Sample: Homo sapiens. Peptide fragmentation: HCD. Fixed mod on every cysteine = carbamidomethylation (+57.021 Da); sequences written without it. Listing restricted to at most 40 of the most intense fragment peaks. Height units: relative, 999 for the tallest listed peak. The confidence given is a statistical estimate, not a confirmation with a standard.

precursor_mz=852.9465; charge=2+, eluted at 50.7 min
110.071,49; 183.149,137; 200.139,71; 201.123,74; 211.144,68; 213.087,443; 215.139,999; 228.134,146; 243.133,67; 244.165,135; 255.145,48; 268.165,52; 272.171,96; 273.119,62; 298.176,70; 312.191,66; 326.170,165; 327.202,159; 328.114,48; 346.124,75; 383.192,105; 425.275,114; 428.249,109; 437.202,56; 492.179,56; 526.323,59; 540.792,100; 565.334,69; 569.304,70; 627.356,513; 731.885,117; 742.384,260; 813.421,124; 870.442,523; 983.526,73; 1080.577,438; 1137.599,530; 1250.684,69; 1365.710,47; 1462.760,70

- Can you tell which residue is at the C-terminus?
  R, that is, arginine.

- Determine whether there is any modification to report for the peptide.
  Yes, deamidation on N11.

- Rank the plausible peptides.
  ELPDLGPIGAN[Deamidated]GLANPR (prob. 99%)

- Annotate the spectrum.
  - y2, 272.171
- y6, 627.356
- y7, 742.384
- y8, 813.421
- y9, 870.442
- y10, 983.526
- y11, 1080.577
- y11 2+, 540.792
- y12, 1137.599
- y12 2+, 569.304
- y13, 1250.684
- y14, 1365.710
- y15, 1462.760
- y15 2+, 731.885
- b2, 243.133
- y2-NH3, 255.145
- b4-H2O, 437.202
- a2, 215.139
- a3, 312.191
- int(LP-CO), 183.149
- int(LP), 211.144
- int(PD), 213.087
- int(LGP), 268.165
- int(LPD), 326.170
- int(PDLG), 383.192